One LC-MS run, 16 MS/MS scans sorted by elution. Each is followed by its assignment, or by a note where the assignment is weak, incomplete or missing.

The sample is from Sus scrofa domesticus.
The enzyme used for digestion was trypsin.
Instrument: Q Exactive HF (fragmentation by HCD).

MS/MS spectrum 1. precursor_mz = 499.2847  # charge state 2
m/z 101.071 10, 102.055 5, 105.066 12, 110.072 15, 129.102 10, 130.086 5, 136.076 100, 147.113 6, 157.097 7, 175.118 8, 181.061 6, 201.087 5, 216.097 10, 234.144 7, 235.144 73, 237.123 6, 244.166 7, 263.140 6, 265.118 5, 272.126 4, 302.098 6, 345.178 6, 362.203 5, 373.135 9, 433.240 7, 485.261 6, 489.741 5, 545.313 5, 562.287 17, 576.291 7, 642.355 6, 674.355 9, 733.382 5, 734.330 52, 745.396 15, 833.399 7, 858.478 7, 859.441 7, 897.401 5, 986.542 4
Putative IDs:
1) SPTAAVVQPK (60%)
2) something unlisted (40%)
Peak identities: 101.07 [immonium Q]; 129.10 [y1-H2O]; 130.09 [y1-NH3]; 147.11 [y1]; 157.10 [a2]; 244.17 [y2]

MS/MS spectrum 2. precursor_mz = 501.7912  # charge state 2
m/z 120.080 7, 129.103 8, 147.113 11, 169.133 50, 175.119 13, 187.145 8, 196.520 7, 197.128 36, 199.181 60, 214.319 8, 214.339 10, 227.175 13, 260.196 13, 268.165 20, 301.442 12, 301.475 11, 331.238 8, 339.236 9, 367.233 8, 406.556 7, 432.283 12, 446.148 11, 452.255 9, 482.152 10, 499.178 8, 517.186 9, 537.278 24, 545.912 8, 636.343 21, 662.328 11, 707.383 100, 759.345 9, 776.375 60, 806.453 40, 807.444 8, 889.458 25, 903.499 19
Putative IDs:
1) VPVAVAYQR (99%)
Peak identities: 169.13 [a2]; 175.12 [y1]; 197.13 [b2]; 268.17 [int PVA]; 339.24 [a4]; 367.23 [b4]; 452.26 [y8^2]; 537.28 [y4]; 636.34 [y5]; 707.38 [y6]; 806.45 [y7]; 903.50 [y8]

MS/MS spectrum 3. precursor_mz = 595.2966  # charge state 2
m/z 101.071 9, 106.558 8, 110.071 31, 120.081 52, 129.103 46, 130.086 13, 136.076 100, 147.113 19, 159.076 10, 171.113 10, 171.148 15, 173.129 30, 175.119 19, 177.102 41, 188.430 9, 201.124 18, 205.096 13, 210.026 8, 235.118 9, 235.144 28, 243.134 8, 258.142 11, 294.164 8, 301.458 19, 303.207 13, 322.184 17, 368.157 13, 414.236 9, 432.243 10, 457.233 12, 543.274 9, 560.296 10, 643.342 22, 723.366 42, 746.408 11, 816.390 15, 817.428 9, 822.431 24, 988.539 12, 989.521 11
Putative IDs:
1) GFYVYQEGVK (99%)
Peak identities: 101.07 [immonium Q]; 120.08 [immonium F]; 129.10 [y1-H2O]; 130.09 [y1-NH3]; 136.08 [immonium Y]; 147.11 [y1]; 177.10 [a2]; 205.10 [b2]; 303.21 [y3]; 368.16 [b3]; 414.24 [y4-H2O]; 432.24 [y4]; 543.27 [y5-NH3]; 560.30 [y5]; 723.37 [y6]; 822.43 [y7]

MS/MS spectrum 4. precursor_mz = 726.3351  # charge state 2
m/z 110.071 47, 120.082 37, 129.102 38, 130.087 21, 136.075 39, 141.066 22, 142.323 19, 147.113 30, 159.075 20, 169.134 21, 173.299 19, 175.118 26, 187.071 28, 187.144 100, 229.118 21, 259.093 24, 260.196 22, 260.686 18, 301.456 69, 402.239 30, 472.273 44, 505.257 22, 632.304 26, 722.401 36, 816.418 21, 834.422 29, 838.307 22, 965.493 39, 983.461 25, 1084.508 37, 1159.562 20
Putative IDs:
1) ADDGQNEFSDIIK (90%)
Peak identities: 120.08 [immonium F]; 129.10 [y1-H2O]; 130.09 [y1-NH3]; 147.11 [y1]; 159.08 [a2]; 187.07 [b2]; 260.20 [y2]; 722.40 [y6]; 834.42 [y7-NH3]; 965.49 [y8]

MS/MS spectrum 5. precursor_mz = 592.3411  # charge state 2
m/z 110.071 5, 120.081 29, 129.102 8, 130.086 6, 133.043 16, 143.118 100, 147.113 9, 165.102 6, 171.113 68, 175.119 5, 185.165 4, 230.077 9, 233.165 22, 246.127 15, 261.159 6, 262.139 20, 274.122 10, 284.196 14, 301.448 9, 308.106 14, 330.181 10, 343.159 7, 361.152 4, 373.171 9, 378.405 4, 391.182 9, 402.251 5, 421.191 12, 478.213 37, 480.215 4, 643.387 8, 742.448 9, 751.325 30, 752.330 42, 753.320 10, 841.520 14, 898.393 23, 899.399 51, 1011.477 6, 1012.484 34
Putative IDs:
1) NDIVVLQLNR (90%)
Peak identities: 175.12 [y1]; 230.08 [b2]; 343.16 [b3]; 402.25 [y3]; 643.39 [y5]; 742.45 [y6]; 841.52 [y7]

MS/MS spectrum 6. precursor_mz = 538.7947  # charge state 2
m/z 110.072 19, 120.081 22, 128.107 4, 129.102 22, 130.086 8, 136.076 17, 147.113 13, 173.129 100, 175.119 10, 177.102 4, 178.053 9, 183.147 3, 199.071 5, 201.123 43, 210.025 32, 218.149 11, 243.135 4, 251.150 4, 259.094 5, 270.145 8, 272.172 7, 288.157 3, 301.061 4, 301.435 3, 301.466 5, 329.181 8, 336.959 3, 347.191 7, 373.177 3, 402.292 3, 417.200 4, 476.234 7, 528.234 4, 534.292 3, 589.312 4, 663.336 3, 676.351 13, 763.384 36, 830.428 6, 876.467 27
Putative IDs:
1) SLLSSLEEAK (99%)
Peak identities: 129.10 [y1-H2O]; 130.09 [y1-NH3]; 147.11 [y1]; 173.13 [a2]; 201.12 [b2]; 218.15 [y2]; 243.14 [int LE]; 259.09 [int EE]; 270.15 [int LSS-H2O]; 288.16 [int LSS]; 329.18 [y3-H2O]; 347.19 [y3]; 417.20 [int SSLE]; 476.23 [y4]; 676.35 [y6]; 763.38 [y7]; 876.47 [y8]

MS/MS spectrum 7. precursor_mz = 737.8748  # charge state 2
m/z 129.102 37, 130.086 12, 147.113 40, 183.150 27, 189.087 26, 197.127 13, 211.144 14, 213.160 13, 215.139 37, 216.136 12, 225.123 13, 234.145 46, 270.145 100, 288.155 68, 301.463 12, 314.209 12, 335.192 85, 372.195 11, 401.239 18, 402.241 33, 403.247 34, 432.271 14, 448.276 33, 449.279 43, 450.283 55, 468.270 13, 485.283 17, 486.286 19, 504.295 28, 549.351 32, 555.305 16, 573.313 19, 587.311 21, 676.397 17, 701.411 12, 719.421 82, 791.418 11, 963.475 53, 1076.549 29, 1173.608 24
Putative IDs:
1) DSVPLGDDSTLSLR (90%)
Peak identities: 587.31 [y11^2]; 676.40 [y6]; 791.42 [y7]; 963.48 [y9]; 1076.55 [y10]; 1173.61 [y11]

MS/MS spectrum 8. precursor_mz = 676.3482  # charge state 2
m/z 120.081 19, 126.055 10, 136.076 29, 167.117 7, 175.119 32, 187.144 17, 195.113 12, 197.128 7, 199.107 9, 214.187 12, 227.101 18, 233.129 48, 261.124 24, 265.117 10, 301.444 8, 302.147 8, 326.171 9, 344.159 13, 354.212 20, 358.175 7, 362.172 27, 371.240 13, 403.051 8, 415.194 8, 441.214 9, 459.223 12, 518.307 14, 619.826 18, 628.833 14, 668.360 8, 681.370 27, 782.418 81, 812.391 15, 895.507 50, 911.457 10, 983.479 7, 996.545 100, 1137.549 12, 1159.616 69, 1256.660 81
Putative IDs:
1) TLPEVLTMEYR (90%)
Peak identities: 136.08 [immonium Y]; 175.12 [y1]; 187.14 [a2]; 197.13 [b2-H2O]; 812.39 [y6]; 911.46 [y7]; 1137.55 [y9]

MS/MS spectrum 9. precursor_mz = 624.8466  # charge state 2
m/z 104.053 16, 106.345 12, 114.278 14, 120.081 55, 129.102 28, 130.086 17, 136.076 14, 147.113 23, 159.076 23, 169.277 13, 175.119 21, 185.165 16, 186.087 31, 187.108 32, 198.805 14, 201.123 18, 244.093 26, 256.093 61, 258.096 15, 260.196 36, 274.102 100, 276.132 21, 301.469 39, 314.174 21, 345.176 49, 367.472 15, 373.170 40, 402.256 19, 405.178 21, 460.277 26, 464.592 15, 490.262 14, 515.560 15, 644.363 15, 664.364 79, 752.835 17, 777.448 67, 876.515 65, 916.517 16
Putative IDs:
1) ASDVVLGFAELK (99%)
Peak identities: 120.08 [immonium F]; 129.10 [y1-H2O]; 130.09 [y1-NH3]; 147.11 [y1]; 159.08 [b2]; 256.09 [b3-H2O]; 260.20 [y2]; 274.10 [b3]; 276.13 [int GFA]; 345.18 [a4]; 373.17 [b4]; 405.18 [int GFAE]; 460.28 [y4]; 664.36 [y6]; 777.45 [y7]; 876.52 [y8]

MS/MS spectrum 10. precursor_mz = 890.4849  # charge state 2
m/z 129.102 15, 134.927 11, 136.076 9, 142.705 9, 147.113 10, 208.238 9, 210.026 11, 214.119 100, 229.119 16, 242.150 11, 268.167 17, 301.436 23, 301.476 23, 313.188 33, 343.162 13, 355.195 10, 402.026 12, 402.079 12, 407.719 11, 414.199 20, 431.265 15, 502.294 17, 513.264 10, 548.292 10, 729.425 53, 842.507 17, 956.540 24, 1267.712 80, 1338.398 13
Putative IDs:
1) VNVEAPDVNIGGLAGNLK (99%)
Peak identities: 129.10 [y1-H2O]; 147.11 [y1]; 214.12 [b2]; 229.12 [int VE]; 242.15 [int GLA]; 313.19 [b3]; 343.16 [int NVE]; 414.20 [int NVEA]; 431.27 [y4]; 502.29 [y5]; 513.26 [b5]; 729.43 [y8]; 842.51 [y9]; 956.54 [y10]; 1267.71 [y13]

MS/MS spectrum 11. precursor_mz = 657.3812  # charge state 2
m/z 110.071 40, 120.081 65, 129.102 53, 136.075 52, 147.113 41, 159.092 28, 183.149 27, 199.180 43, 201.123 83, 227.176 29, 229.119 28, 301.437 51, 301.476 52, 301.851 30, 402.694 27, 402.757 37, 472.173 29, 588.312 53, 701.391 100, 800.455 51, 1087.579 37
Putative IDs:
1) LLTWVIGTASPR (90%)
Peak identities: 159.09 [immonium W]; 199.18 [a2]; 227.18 [b2]; 588.31 [y6]; 701.39 [y7]; 800.46 [y8]; 1087.58 [y10]

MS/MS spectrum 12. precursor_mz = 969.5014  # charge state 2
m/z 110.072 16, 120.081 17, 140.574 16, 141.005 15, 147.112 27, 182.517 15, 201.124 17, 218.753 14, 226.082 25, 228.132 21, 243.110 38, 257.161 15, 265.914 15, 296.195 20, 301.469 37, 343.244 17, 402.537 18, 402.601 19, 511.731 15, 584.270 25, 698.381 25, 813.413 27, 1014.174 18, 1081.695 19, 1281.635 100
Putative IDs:
1) ISINQTPGNSLDFGFTVK (90%)
Peak identities: 120.08 [immonium F]; 147.11 [y1]; 201.12 [b2]; 296.20 [b3-H2O]; 698.38 [y6]; 813.41 [y7]; 1281.64 [y12]

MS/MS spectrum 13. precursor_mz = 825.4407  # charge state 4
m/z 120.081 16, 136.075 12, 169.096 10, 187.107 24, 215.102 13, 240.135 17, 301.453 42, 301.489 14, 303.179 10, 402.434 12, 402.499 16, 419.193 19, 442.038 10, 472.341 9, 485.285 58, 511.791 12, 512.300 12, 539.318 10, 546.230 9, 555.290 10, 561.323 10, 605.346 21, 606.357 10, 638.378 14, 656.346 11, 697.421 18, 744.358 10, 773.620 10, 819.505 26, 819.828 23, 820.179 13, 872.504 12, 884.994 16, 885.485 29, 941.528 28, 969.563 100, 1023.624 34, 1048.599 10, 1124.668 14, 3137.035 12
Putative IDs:
1) DVFGLAASSDQLNVISC[+57.0215]QGLVTPGRPGISLVK (90%)
Peak identities: 120.08 [immonium F]; 187.11 [a2]; 215.10 [b2]; 419.19 [b4]; 561.32 [y16^3]; 656.35 [b7-H2O]; 697.42 [y14^2]; 884.99 [y17^2]; 941.53 [y18^2]; 1023.62 [y10]; 1124.67 [y11]

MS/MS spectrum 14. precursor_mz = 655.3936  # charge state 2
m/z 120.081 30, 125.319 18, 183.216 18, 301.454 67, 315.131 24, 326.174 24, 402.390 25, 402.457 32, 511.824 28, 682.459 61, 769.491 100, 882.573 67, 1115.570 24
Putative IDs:
1) GAADLLSPLALLR (90%)
Peak identities: 315.13 [b4]; 682.46 [y6]; 769.49 [y7]; 882.57 [y8]

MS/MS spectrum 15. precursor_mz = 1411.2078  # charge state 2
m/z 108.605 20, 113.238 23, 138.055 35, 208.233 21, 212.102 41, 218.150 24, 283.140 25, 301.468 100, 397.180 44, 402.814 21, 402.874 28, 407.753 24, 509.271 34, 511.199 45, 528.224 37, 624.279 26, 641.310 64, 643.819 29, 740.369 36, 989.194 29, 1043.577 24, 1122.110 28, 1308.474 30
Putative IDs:
1) NPNAMLVNLEEPLASTYQDVLYQAK (90%)
Peak identities: 212.10 [b2]; 218.15 [y2]; 283.14 [int PNA]; 397.18 [b4]; 509.27 [y4]; 511.20 [b5-NH3]; 528.22 [b5]; 624.28 [b6-NH3]; 641.31 [b6]; 740.37 [b7]

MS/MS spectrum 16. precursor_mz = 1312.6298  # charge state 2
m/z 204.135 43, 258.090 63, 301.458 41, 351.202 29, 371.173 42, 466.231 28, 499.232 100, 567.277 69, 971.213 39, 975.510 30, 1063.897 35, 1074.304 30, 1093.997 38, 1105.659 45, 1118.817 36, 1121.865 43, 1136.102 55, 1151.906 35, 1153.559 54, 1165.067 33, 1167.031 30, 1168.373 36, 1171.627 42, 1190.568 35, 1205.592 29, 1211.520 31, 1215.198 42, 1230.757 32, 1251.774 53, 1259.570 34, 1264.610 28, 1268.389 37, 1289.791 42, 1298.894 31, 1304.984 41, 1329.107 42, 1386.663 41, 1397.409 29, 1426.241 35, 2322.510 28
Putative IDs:
1) [-17.0265]-QAEEPC[+57.0215]LQSLVSQYLQTVTDFGK (60%)
2) something unlisted (40%)
Peak identities: 204.14 [y2]; 351.20 [y3]; 466.23 [y4]; 567.28 [y5]